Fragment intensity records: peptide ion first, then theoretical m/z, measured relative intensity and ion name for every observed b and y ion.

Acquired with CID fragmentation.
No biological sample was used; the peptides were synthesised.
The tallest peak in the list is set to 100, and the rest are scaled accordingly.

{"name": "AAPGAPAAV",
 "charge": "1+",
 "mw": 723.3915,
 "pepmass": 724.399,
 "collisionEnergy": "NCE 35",
 "ions": {"240.134": [2, "b3"], "357.213": [26, "y4"], "368.193": [4, "b5"], "428.250": [1, "y5"], "465.246": [7, "b6"], "536.283": [6, "b7"], "582.325": [100, "y7"], "607.320": [23, "b8"]}}

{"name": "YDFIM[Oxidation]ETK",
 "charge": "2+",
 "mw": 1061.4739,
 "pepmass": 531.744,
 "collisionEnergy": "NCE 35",
 "ions": {"248.160": [5, "y2"], "279.098": [38, "b2"], "377.203": [5, "y3"], "392.699": [10, "y6^2"], "426.166": [19, "b3"], "524.238": [32, "y4"], "539.250": [1, "b4"], "637.323": [30, "y5"], "686.285": [3, "b5"], "784.391": [100, "y6"], "815.328": [7, "b6"], "899.418": [16, "y7"], "916.376": [4, "b7"]}}

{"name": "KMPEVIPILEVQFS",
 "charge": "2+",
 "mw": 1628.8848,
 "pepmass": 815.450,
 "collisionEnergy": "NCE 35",
 "ions": {"253.118": [3, "y2"], "260.143": [1, "b2"], "357.195": [2, "b3"], "381.177": [5, "y3"], "454.767": [1, "b8^2"], "480.245": [3, "y4"], "486.238": [2, "b4"], "511.309": [1, "b9^2"], "575.831": [5, "b10^2"], "585.307": [13, "b5"], "609.288": [4, "y5"], "625.365": [13, "b11^2"], "689.394": [28, "b12^2"], "698.391": [100, "b6"], "722.372": [8, "y6"], "762.928": [55, "b13^2"], "795.443": [2, "b7"], "908.527": [14, "b8"], "932.509": [96, "y8"], "1021.611": [17, "b9"], "1045.593": [13, "y9"], "1144.661": [1, "y10"], "1150.654": [19, "b10"], "1249.722": [27, "b11"], "1370.757": [7, "y12"], "1377.781": [15, "b12"]}}

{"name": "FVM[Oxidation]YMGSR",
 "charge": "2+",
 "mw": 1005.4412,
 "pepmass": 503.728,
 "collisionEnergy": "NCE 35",
 "ions": {"175.119": [2, "y1"], "247.144": [22, "b2"], "262.151": [3, "y2"], "319.172": [24, "y3"], "380.659": [29, "y6^2"], "394.180": [22, "b3"], "430.194": [11, "y7^2"], "450.213": [14, "y4"], "557.243": [7, "b4"], "613.276": [41, "y5"], "688.283": [10, "b5"], "745.305": [2, "b6"], "760.312": [100, "y6"], "859.380": [5, "y7"]}}

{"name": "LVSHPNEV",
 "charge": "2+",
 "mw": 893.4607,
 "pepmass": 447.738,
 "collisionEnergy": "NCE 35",
 "ions": {"213.160": [31, "b2"], "247.129": [1, "y2"], "300.192": [1, "b3"], "324.677": [2, "b6^2"], "389.198": [40, "b7^2"], "391.196": [1, "y7^2"], "437.251": [13, "b4"], "458.225": [16, "y4"], "595.283": [2, "y5"], "648.346": [9, "b6"], "682.315": [100, "y6"], "777.389": [38, "b7"], "781.384": [5, "y7"]}}

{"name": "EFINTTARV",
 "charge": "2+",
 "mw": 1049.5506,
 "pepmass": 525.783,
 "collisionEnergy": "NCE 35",
 "ions": {"274.187": [25, "y2"], "277.118": [23, "b2"], "331.185": [2, "y6^2"], "345.224": [42, "y3"], "387.727": [20, "y7^2"], "390.202": [12, "b3"], "446.272": [76, "y4"], "461.261": [2, "y8^2"], "467.243": [63, "b8^2"], "504.245": [6, "b4"], "547.320": [57, "y5"], "605.293": [6, "b5"], "661.363": [100, "y6"], "706.341": [2, "b6"], "774.447": [33, "y7"], "777.378": [6, "b7"], "933.479": [2, "b8"]}}

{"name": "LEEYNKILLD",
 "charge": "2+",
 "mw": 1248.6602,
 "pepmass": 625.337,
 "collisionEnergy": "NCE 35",
 "ions": {"243.134": [18, "b2"], "247.129": [30, "y2"], "360.213": [9, "y3"], "372.177": [10, "b3"], "389.193": [4, "b6^2"], "445.735": [3, "b7^2"], "473.297": [5, "y4"], "502.277": [26, "b8^2"], "504.274": [2, "y8^2"], "535.240": [12, "b4"], "558.819": [64, "b9^2"], "568.795": [2, "y9^2"], "601.392": [7, "y5"], "649.283": [14, "b5"], "715.435": [13, "y6"], "777.378": [11, "b6"], "878.498": [17, "y7"], "890.462": [35, "b7"], "1003.546": [100, "b8"], "1007.541": [41, "y8"], "1116.630": [4, "b9"], "1136.583": [1, "y9"]}}